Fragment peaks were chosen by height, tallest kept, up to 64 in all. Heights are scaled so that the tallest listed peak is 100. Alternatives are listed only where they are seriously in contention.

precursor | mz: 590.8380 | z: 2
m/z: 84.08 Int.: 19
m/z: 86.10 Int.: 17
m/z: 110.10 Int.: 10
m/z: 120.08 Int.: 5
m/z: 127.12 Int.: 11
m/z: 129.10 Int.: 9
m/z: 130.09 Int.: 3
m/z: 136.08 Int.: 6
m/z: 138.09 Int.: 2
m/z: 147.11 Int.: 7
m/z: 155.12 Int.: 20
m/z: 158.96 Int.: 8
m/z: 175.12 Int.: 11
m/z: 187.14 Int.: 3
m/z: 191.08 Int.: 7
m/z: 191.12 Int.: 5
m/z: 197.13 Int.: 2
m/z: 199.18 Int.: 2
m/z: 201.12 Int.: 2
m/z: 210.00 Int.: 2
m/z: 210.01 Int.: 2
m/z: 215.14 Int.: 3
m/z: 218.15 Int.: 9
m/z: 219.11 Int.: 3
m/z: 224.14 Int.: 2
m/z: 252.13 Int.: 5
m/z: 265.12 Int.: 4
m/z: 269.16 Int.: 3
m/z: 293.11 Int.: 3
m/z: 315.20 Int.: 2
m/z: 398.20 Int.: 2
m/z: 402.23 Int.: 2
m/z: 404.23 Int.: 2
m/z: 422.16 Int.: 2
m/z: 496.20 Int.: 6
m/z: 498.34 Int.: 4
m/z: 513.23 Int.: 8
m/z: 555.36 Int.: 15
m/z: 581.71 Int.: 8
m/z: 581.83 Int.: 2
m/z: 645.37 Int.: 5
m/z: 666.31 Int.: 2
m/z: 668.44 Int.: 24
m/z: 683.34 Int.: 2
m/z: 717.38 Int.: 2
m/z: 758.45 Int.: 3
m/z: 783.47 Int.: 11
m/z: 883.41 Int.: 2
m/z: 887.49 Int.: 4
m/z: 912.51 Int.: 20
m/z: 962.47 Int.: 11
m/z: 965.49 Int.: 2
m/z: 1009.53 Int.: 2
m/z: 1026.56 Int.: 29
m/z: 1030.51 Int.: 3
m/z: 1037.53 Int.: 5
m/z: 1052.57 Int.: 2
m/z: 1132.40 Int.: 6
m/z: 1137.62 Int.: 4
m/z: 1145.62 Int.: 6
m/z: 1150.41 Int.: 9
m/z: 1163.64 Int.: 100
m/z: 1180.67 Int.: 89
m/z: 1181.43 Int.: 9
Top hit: [Delta:H(2)C(2)]-KNEDLGPLLR (90%)
Mods: an acetaldehyde adduct on the N-terminus | Backbone bonds with an ion: 7 of 9 | Organism: Nitrososphaera viennensis
Fragment annotation: 84.08 is imm(K-NH3), 86.10 is imm(L/I), 127.12 is a1, 155.12 is b1, 175.12 is y1, 252.13 is b2-NH3, 269.16 is b2, 398.20 is b3, 496.20 is b4-NH3, 498.34 is y4, 513.23 is b4, 555.36 is y5, 581.83 is p-H2O²⁺, 666.31 is b6-NH3, 668.44 is y6, 683.34 is b6, 783.47 is y7, 912.51 is y8, 1009.53 is y9-NH3, 1026.56 is y9, 1180.67 is p

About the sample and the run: Sample: Nitrososphaera viennensis EN76. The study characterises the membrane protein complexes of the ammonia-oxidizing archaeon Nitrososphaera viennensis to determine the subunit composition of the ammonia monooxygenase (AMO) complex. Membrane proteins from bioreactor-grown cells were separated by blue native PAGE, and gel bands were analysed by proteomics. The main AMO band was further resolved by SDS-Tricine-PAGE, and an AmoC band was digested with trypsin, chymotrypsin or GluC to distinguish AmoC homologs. Protein cleavage by trypsin. MS instrument: Q Exactive HF. These are deconvoluted peaks, so an ion of higher charge, the precursor included, can appear at its 1+ m/z.